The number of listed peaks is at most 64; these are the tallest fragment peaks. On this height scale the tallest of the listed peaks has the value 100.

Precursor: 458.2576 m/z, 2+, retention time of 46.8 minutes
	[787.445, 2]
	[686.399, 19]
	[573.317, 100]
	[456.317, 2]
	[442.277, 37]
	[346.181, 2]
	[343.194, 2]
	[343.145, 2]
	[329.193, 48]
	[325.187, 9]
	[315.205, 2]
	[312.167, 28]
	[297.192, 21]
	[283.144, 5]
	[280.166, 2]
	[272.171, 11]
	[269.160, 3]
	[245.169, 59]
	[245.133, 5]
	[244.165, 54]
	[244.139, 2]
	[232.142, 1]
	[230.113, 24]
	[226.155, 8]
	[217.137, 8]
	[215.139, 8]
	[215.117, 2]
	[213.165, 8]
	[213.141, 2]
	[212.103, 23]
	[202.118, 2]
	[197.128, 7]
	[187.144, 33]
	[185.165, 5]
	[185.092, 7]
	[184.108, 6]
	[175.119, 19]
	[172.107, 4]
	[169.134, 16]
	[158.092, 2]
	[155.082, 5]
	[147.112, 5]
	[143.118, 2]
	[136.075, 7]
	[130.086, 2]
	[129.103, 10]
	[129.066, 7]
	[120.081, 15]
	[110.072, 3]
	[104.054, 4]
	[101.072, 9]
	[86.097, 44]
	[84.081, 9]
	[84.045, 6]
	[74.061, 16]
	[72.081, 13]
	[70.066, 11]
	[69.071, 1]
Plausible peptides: {"GATIMIPGR": "confident, 99%"}
Modifications: none
Elemental formula: C39H70N12O11S
From protein: Short-chain collagen C4-like (DPMN_034599, A0A9D4M7T8)
Location: 169-177
Neutral mass: 914.501 Da
Fragment matches: 573.317 is y5, 329.193 is y3, 86.097 is imm L/I, 442.277 is y4, 187.144 is internal-TI-CO, 312.167 is y3-NH3, 230.113 is b3, 212.103 is b3-H2O, 175.119 is y1, 686.399 is y6, 74.061 is imm T, 70.066 is imm P, 101.072 is a2, 325.187 is b4-H2O, 215.139 is internal-TI, 217.137 is internal-IM-CO, 197.128 is internal-TI-H2O, 129.066 is b2, 245.133 is internal-IM, 155.082 is internal-PG, 104.054 is imm M, 158.092 is y1-NH3, 346.181 is internal-TIM, 202.118 is a3, 787.445 is y7, 343.194 is b4, 315.205 is a4, 215.117 is y2-NH3, 232.142 is y2

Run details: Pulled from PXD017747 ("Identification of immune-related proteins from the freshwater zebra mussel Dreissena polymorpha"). In terms of species, the sample is from Dreissena polymorpha. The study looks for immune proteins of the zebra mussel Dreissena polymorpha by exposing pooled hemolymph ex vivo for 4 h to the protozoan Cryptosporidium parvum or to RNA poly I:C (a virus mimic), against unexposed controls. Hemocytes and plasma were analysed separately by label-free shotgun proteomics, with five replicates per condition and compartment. The protease here was trypsin. Note that the instrument was Q Exactive HF.